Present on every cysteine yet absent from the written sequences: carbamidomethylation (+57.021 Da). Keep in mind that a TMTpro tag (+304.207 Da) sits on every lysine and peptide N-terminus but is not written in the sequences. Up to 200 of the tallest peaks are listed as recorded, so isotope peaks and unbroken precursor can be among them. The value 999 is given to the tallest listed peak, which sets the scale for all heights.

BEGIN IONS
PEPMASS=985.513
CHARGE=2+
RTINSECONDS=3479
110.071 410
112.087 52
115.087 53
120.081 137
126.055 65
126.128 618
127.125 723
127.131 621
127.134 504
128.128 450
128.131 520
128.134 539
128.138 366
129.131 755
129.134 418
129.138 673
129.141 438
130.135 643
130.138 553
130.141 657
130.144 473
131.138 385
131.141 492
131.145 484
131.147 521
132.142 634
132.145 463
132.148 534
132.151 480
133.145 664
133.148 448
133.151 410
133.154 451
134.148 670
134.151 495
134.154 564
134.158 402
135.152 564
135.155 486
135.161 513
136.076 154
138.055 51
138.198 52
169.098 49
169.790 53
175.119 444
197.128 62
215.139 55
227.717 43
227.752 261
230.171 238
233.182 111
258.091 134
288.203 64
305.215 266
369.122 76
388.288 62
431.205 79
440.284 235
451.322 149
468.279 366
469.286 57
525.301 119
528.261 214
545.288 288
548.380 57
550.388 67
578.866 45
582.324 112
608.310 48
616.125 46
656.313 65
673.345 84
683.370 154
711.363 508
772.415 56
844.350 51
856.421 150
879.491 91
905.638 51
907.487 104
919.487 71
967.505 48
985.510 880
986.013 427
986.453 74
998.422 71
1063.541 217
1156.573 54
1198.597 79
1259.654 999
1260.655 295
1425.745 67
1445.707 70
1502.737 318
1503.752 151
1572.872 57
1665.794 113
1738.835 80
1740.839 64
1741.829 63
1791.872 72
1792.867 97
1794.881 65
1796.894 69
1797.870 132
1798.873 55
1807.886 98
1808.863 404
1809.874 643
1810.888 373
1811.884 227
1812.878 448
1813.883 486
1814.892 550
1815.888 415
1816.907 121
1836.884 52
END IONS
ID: YGGEPVGSFVQPCLR, 99%
Modifications: only the fixed ones; Elemental formula: C82[13C]7H137N21[15N]2O25S; Calculated monoisotopic mass: 1969.0052 Da; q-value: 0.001; Source protein: Glycogen debranching enzyme (AGL, P35573); Residues: 596-610; Residues the ladder does not order: P5-V6, G7-S8, P12-C13
Peak identities: 112.087: imm. R-NH3, 120.081: imm. F, 126.128: tag reporter, 127.125: tag reporter, 127.131: tag reporter, 127.134: tag reporter, 128.128: tag reporter, 128.131: tag reporter, 128.134: tag reporter, 128.138: tag reporter, 129.131: tag reporter, 129.134: tag reporter, 129.138: tag reporter, 129.141: tag reporter, 130.135: tag reporter, 130.138: tag reporter, 130.141: tag reporter, 130.144: tag reporter, 131.138: tag reporter, 131.141: tag reporter, 131.145: tag reporter, 131.147: tag reporter, 132.142: tag reporter, 132.145: tag reporter, 132.148: tag reporter, 132.151: tag reporter, 133.145: tag reporter, 133.148: tag reporter, 133.151: tag reporter, 133.154: tag reporter, 134.148: tag reporter, 134.151: tag reporter, 134.154: tag reporter, 134.158: tag reporter, 135.152: tag reporter, 135.155: tag reporter, 135.161: tag reporter, 136.076: imm. Y, 175.119: y1, 197.128: PV internal, 258.091: PC internal, 288.203: y2, 305.215: cleaved tag, 431.205: y3-NH3, 440.284: a1, 468.279: b1, 469.286: b1 13C, 525.301: b2, 528.261: y4-NH3, 545.288: y4, 582.324: b3, 656.313: y5-NH3, 673.345: y5, 683.370: a4, 711.363: b4, 772.415: y6, 879.491: a6, 907.487: b6, 919.487: y7, 985.510: parent++, 986.013: parent++ 13C, 1063.541: y9, 1198.597: b9, 1259.654: y11, 1260.655: y11 13C, 1425.745: b11, 1445.707: y13, 1502.737: y14, 1503.752: y14 13C, 1665.794: b13-NH3

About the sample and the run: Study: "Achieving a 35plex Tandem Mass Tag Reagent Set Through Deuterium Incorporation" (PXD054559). Sample from Homo sapiens. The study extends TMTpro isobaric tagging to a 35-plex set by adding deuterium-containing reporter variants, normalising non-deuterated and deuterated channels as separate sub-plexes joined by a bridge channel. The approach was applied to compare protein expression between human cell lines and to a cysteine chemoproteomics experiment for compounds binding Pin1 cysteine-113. The sample: material: cells. Digestion was done with trypsin. How were the ions fragmented? By HCD.